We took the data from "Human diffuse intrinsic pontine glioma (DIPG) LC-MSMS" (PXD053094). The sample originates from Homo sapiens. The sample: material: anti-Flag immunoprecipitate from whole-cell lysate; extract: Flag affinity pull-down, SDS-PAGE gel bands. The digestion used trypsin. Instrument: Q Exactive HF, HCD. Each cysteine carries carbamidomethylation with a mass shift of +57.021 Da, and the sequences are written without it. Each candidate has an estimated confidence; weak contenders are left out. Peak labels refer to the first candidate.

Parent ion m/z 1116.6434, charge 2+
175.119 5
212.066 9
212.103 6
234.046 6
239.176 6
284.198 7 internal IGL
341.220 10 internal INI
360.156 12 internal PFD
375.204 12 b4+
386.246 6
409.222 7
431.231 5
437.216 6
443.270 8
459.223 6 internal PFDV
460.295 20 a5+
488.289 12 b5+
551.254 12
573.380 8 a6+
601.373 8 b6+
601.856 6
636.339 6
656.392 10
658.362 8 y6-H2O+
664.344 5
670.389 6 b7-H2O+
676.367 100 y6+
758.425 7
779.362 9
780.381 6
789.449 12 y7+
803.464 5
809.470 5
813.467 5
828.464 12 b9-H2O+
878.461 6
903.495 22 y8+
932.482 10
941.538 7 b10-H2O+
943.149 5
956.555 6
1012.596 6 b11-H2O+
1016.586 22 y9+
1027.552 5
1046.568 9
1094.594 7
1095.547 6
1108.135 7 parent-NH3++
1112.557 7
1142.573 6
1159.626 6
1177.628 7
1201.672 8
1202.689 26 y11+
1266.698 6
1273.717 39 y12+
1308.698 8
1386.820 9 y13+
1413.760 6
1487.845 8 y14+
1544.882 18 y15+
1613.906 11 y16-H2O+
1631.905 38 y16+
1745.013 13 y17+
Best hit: FGIGLLSGTIASVINIPFDVAK [confident]
Calculated mass: 2231.2566 Da
Mass error: +7.0 ppm
Share of listed intensity explained: 65%
Cleavages seen: 12 of 21
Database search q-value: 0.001
Organism: Homo sapiens